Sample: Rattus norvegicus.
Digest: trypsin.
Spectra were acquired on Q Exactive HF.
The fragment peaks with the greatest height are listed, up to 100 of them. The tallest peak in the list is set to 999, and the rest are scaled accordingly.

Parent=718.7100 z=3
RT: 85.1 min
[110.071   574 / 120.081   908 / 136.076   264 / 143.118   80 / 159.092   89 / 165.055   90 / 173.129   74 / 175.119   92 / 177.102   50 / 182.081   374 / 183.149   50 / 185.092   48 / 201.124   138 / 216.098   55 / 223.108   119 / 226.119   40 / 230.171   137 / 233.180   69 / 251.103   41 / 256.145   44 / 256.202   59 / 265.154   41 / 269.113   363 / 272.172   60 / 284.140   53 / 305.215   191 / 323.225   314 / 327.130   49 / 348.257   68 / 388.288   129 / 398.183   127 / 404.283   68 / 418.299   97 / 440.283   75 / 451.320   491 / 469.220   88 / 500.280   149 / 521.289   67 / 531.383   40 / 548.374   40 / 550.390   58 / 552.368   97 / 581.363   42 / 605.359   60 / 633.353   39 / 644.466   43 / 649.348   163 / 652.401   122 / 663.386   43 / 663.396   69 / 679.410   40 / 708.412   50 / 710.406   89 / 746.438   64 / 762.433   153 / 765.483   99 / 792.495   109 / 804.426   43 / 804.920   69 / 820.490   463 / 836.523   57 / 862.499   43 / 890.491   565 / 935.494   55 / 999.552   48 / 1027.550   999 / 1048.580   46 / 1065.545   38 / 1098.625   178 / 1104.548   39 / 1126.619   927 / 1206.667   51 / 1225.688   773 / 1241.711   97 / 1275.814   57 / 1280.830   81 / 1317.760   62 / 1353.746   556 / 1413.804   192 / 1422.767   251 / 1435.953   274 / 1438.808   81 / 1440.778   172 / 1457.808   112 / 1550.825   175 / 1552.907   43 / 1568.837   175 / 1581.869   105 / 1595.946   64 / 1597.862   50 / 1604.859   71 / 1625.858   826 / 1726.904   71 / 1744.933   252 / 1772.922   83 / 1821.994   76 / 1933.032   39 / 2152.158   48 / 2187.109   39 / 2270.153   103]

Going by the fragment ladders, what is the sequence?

In neutral form, the 3+ precursor at m/z 718.7100 has a mass of 2153.108 Da.

b ions in order from the N-terminus, measured from a proton (1.007):
b2 521.289: +520.282 = perhaps D + T, or E + S, after taking off the terminal +304.21 (order unknown)
b3 649.348: +128.059 = Q
b4 762.433: +113.085 = L/I
b5 890.491: +128.058 = Q
b6 1027.550: +137.059 = H
b7 1126.619: +99.069 = V
b8 1225.688: +99.069 = V
b9 1353.746: +128.058 = Q
b10 1440.778: +87.032 = S
b11 1568.837: +128.059 = Q
b12 1625.858: +57.021 = G
b13 1772.922: +147.064 = F
Last b -> MH+ - H2O (whole peptide): 363.18 = a stretch that the mass alone does not identify

So far the sequence reads (520.282 Da)QLQHVVQSQGF(363.18 Da), with masses in place of the unread parts. Read L as L or I.

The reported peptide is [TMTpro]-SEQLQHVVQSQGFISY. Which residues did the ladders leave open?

- [TMTpro]-SE: calculated 520.282, observed 520.282
- ISY: calculated 363.179, observed 363.18
Its calculated mass is 2153.108 Da, and the precursor gives 2153.108.

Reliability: near certain
Annotated peaks:
1027.55	b6
1126.62	b7
120.08	imm(F)
1625.86	b12
1225.69	b8
110.07	imm(H)
890.49	b5
1353.75	b9
182.08	y1
269.11	y2
136.08	imm(Y)
1744.93	a13
1422.77	b10-H2O
305.22	intact tag
1098.63	a7
1550.83	b11-H2O
1568.84	b11
1440.78	b10
649.35	b3
762.43	b4
201.12	int IS
1772.92	b13
173.13	int IS-CO
804.92	b12-NH3^2
521.29	b2
216.10	int QS
1597.86	a12
999.55	a6
862.50	a5
804.43	b12-H2O^2
251.10	y2-H2O